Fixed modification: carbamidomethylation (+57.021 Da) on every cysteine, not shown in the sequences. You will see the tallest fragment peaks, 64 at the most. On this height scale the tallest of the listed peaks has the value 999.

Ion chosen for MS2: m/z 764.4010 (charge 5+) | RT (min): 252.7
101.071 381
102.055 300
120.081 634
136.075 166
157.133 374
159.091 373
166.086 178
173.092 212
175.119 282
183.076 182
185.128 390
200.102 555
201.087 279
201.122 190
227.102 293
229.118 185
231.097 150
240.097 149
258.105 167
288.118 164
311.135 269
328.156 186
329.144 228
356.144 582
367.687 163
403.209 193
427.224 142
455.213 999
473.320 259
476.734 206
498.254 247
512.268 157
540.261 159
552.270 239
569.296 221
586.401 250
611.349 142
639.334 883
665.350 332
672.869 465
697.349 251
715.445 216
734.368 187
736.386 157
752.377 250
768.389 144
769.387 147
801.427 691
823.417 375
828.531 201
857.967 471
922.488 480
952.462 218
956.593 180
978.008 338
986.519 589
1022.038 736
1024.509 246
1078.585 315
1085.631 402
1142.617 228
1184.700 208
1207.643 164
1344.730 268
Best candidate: LAPEEVPLSAEAQAQQLAQELAWCVEQLELGLKR
Estimated confidence: 99%
Modified residues: only the fixed ones
Calculated mass: 3816.9720 Da
Matched intensity: 77%
Bonds covered: 20 of 33
Source protein: UPF0488 protein C8orf33 (C8orf33, Q9H7E9)
Neutral mass: 3816.969 Da
Order taken from the database: L1-A2, P3-E5, L8-Q15, A22-W23, G31-K33
Identified fragments:
int(PEEV) 455.213
b6 639.334
y17++ 1022.038
y13++ 801.427
y16++ 986.519
int(PEE) 356.144
int(AQ) 200.102
y15++ 922.488
y14++ 857.967
y11++ 672.869
y9 1085.631
b2 185.128
Imm-Q 101.071
a2 157.133
Imm-W 159.091
y16-NH3++ 978.008
int(PEEVPL) 665.350
y18++ 1078.585
Imm-E 102.055
int(PE) 227.102
y1 175.119
int(AE) 201.087
int(EAQ-H2O) 311.135
y11 1344.730
y4 473.320
y5 586.401
int(PLSAE) 498.254
int(PEEVP) 552.270
int(EAQ) 329.144
y19++ 1142.617
int(PLSAEA) 569.296
y6 715.445
int(AE-CO) 173.092
y10 1184.700
y7 828.531
int(LS) 201.122
int(EV) 229.118
int(AE-H2O) 183.076
y8 956.593
int(SAE) 288.118
b5 540.261
a5 512.268
b7 736.386

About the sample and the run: Taxon: Homo sapiens. Digestion was done with trypsin. Fragmentation: HCD.